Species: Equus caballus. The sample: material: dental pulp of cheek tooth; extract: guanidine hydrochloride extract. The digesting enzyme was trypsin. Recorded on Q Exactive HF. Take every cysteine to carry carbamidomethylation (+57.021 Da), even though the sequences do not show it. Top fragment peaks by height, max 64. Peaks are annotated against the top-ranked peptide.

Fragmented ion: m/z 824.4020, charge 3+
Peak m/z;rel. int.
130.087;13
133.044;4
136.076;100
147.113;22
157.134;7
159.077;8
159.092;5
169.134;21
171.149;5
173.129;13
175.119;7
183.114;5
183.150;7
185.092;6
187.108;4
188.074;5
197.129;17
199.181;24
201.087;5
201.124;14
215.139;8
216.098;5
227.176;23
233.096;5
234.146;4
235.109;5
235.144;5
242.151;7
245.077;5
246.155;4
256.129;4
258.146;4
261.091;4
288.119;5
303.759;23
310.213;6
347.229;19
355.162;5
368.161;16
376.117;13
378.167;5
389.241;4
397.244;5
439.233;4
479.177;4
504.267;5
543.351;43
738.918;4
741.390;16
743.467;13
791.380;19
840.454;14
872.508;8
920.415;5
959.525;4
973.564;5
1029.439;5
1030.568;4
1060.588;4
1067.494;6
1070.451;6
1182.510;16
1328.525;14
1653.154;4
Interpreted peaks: 147.113 y1 +K, 234.146 y2 +S, 347.229 y3 +L, 543.351 y5 +PV, 743.467 y7 +TV, 872.508 y8 +E, 1030.568 y10 +SA, 261.091 b2 +ME, 376.117 b3 +D, 1070.451 b9, 1328.525 b11 +EE, 130.087 y1-NH3, 215.139 y4-NH3^2, 233.096 a2, 288.119 int. SAE, 310.213 int. PVL, 397.244 int. TVPV
Ranking:
1) MEDVLEHTDEELSAETVPVLSK (very high, 99%)
Mods: none
Precursor mass error: +2.3 ppm
Bonds covered: 11 of 21
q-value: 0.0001
Protein match: A-kinase anchoring protein 12 (AKAP12, A0A3Q2H659)
Protein positions: 1204-1225
Observed mass: 2470.184 Da
Looks chimeric with: FGYVDFESAEDLEK, charge 2, m/z 824.88; its peaks: 368.161 b3, 389.241 y3, 504.267 y4, 791.380 y7, 1067.494 y9